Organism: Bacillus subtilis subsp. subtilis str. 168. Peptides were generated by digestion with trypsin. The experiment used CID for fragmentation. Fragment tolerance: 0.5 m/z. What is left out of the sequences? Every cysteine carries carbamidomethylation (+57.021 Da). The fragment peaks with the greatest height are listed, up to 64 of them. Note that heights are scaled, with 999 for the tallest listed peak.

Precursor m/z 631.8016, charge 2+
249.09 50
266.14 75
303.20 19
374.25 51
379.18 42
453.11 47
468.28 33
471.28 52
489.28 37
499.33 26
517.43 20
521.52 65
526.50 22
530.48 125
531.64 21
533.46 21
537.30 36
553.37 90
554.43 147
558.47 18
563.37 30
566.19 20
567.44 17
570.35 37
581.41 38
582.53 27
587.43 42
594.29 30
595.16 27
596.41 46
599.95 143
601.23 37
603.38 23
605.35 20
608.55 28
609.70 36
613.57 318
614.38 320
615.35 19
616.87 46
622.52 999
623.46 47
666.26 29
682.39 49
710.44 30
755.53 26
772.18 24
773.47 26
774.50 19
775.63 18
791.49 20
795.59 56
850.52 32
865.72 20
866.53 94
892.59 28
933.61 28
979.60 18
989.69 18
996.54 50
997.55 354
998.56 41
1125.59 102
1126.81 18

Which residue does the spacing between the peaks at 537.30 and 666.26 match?
The difference is 128.96, which corresponds to glutamate (E), residue mass 129.04.

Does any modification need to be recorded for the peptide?
Yes, list oxidation on M3.

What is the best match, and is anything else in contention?
HQM[+15.9949]ALEYAAGR
Confidence: very strong
Lower-ranked matches: none found

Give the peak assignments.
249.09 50 b2-NH3
266.14 75 b2
303.20 19 y3
374.25 51 y4
379.18 42 unknown
453.11 47 unknown
468.28 33 unknown
471.28 52 unknown
489.28 37 unknown
499.33 26 y9^2
517.43 20 unknown
521.52 65 unknown
526.50 22 unknown
530.48 125 unknown
531.64 21 unknown
533.46 21 unknown
537.30 36 y5
553.37 90 unknown
554.43 147 y10-H2O^2
558.47 18 unknown
563.37 30 y10^2
566.19 20 unknown
567.44 17 unknown
570.35 37 unknown
581.41 38 unknown
582.53 27 unknown
587.43 42 unknown
594.29 30 unknown
595.16 27 unknown
596.41 46 unknown
599.95 143 unknown
601.23 37 unknown
603.38 23 unknown
605.35 20 unknown
608.55 28 unknown
609.70 36 unknown
613.57 318 unknown
614.38 320 unknown
615.35 19 unknown
616.87 46 unknown
622.52 999 prec-H2O^2
623.46 47 unknown
666.26 29 y6
682.39 49 unknown
710.44 30 unknown
755.53 26 unknown
772.18 24 unknown
773.47 26 unknown
774.50 19 unknown
775.63 18 unknown
791.49 20 unknown
795.59 56 unknown
850.52 32 y8
865.72 20 unknown
866.53 94 unknown
892.59 28 unknown
933.61 28 unknown
979.60 18 unknown
989.69 18 unknown
996.54 50 unknown
997.55 354 y9
998.56 41 y9+i
1125.59 102 y10
1126.81 18 unknown

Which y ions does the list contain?
y3, y4, y5, y6, y8, y9 and y10.

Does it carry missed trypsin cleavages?
It has none.

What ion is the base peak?
m/z: 622.52 | Ion: prec-H2O^2 | Description: the whole peptide after loss of water